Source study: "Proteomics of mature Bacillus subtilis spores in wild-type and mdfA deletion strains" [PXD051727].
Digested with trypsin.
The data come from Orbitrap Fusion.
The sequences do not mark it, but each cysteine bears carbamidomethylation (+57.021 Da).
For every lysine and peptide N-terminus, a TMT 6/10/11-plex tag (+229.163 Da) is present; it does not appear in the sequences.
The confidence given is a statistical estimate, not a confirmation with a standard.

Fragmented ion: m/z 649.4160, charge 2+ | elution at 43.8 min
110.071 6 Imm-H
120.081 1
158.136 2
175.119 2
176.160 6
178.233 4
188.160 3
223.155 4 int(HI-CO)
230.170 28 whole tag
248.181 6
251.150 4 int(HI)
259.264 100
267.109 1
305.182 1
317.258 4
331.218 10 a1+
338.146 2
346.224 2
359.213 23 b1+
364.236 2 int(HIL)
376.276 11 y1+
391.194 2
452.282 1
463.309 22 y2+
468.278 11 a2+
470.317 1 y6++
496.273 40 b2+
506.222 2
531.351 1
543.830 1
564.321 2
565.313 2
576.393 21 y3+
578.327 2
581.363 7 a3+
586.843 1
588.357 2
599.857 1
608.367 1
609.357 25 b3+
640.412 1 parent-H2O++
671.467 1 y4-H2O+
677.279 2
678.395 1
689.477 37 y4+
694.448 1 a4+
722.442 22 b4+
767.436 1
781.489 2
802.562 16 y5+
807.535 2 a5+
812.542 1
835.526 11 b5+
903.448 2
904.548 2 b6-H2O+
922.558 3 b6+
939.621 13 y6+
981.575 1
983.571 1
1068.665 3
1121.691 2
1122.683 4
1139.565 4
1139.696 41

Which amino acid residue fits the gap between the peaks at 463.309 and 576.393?
The difference is 113.084, which corresponds to leucine or isoleucine (L/I), residue mass 113.084.

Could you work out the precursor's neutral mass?
From (m/z − 1.00728) × 2 we get 1296.817 Da.

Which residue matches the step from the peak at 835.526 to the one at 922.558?
gap=87.032; residue=serine (S); residue mass=87.032

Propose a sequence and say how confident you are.
EHILLSK (0.99)